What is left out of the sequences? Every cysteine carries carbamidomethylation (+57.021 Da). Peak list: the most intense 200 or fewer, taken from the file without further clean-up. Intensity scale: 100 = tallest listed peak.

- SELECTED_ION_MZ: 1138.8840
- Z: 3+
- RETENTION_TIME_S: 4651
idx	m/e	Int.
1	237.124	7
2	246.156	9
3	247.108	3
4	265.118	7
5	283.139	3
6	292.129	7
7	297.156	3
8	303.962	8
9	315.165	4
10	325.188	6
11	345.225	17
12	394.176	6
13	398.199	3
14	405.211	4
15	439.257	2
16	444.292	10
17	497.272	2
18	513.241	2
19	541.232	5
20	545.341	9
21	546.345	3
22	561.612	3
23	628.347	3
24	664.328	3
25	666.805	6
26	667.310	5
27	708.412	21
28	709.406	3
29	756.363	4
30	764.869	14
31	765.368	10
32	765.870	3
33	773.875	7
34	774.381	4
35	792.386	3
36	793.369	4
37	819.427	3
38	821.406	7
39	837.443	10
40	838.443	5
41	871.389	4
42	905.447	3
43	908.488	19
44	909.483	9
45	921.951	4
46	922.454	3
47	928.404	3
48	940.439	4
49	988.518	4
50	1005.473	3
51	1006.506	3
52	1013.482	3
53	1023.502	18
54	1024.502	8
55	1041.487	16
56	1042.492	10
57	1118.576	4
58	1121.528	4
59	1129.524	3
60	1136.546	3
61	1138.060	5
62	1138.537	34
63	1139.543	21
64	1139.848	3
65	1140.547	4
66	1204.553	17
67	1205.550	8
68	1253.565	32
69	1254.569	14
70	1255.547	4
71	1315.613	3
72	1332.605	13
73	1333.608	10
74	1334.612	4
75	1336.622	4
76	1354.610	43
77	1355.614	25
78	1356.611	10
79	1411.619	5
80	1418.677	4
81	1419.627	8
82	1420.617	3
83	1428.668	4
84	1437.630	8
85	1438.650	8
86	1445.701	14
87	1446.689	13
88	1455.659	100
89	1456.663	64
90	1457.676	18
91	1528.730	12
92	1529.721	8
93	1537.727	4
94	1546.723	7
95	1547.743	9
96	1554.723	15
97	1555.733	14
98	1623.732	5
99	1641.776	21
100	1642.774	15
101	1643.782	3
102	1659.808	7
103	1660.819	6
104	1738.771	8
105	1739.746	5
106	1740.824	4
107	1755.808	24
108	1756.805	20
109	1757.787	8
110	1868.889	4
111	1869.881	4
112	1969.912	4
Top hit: YTFESDKGLYQLTINSVTTDDDAEYTVVAR
Confidence: 99%
Formula: C150H228N36O55; Precursor error: +4.4 ppm; Matched intensity: 79%; Cleavages seen: 23 of 29; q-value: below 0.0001; Organism: Mus musculus; Measured neutral mass: 3413.630 Da; Residues whose order the peaks leave open: Y1-T2, F3-E4, S5-K7, A29-R30
Peak assignments: 237.124 -> a2, 246.156 -> y2, 247.108 -> b2-H2O, 265.118 -> b2, 292.129 -> internal-YQ, 297.156 -> internal-INS-H2O, 315.165 -> internal-INS, 345.225 -> y3, 394.176 -> b3-H2O, 405.211 -> internal-LYQ, 444.292 -> y4, 541.232 -> b4, 545.341 -> y5, 546.345 -> y5 iso1, 666.805 -> b11²⁺, 667.310 -> b11²⁺ iso1, 708.412 -> y6, 764.869 -> b13-H2O²⁺, 765.368 -> b13-H2O²⁺ iso1, 765.870 -> b13-H2O²⁺ iso2, 773.875 -> b13²⁺, 774.381 -> b13²⁺ iso1, 819.427 -> y7-H2O, 821.406 -> b14-H2O²⁺, 837.443 -> y7, 838.443 -> y7 iso1, 871.389 -> b7, 908.488 -> y8, 921.951 -> b16-H2O²⁺, 922.454 -> b16-H2O²⁺ iso1, 928.404 -> b8, 1023.502 -> y9, 1024.502 -> y9 iso1, 1041.487 -> b9, 1042.492 -> b9 iso1, 1121.528 -> y10-NH3, 1204.553 -> b10, 1205.550 -> b10 iso1, 1253.565 -> y11, 1254.569 -> y11 iso1, 1332.605 -> b11, 1333.608 -> b11 iso1, 1334.612 -> b11 iso2, 1336.622 -> y12-H2O, 1354.610 -> y12, 1355.614 -> y12 iso1, 1356.611 -> y12 iso2, 1428.668 -> b12-NH3, 1437.630 -> y13-H2O, 1438.650 -> y13-NH3, 1445.701 -> b12, 1455.659 -> y13, 1456.663 -> y13 iso1, 1457.676 -> y13 iso2, 1528.730 -> b13-H2O, 1529.721 -> b13-H2O iso1, 1537.727 -> y14-NH3, 1546.723 -> b13, 1554.723 -> y14, 1555.733 -> y14 iso1, 1623.732 -> y15-H2O, 1641.776 -> y15, 1642.774 -> y15 iso1, 1643.782 -> y15 iso2, 1659.808 -> b14, 1660.819 -> b14 iso1, 1738.771 -> y16-NH3, 1755.808 -> y16, 1756.805 -> y16 iso1, 1868.889 -> y17, 1869.881 -> y17 iso1, 1969.912 -> y18

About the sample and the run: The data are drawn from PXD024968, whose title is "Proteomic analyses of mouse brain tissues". Organism(s): Mus musculus. enzyme=trypsin. Tandem mass spectra were obtained on Q Exactive HF by means of HCD fragmentation.